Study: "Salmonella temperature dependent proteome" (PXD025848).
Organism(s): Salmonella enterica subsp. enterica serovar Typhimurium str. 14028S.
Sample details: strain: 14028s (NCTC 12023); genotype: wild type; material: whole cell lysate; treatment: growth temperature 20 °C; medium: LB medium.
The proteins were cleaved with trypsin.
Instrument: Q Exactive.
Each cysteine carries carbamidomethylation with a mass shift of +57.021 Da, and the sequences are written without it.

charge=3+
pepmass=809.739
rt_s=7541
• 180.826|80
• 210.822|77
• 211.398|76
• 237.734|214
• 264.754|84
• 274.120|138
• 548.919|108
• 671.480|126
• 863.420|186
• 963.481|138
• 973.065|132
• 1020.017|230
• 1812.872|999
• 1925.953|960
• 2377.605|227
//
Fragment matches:
863.420 → y14 2+
963.481 → y16 2+
1020.017 → y17 2+
1812.872 → y15
1925.953 → y16
ID: ATDTLLSAVTECWRTDFATLR
P(correct): 0.60
Observed mass: 2426.195 Da